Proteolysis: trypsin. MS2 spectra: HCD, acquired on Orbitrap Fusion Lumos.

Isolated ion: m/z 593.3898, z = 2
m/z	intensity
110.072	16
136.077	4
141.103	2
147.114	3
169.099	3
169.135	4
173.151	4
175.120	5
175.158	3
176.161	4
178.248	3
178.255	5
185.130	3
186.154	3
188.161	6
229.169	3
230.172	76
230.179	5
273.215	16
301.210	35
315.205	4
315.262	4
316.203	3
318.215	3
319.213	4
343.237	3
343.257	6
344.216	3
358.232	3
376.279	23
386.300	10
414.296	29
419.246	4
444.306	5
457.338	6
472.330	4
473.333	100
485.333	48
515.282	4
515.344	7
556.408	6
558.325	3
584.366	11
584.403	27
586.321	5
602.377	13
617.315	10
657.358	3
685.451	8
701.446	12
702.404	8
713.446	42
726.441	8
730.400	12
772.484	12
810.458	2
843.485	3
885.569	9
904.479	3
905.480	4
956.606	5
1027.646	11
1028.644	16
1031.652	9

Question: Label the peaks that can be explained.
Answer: 185.130 -> internal-LA | 230.172 -> whole tag | 273.215 -> a(1) | 301.210 -> b(1) | 376.279 -> y(1) | 386.300 -> a(2) | 414.296 -> b(2) | 457.338 -> a(3) | 473.333 -> y(2) | 485.333 -> b(3) | 556.408 -> a(4) | 584.366 -> y(3)-H2O | 584.403 -> b(4) | 602.377 -> y(3) | 685.451 -> a(5) | 701.446 -> y(4) | 713.446 -> b(5) | 772.484 -> y(5) | 885.569 -> y(6)

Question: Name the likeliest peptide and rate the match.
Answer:
1) [TMT6plex]-ALAVEPK[TMT6plex] (confidence 99%)

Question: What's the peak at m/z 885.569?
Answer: m/z 885.569 is labelled y(6), which refers to the last 6 residues (LAVEPK), charge 1+.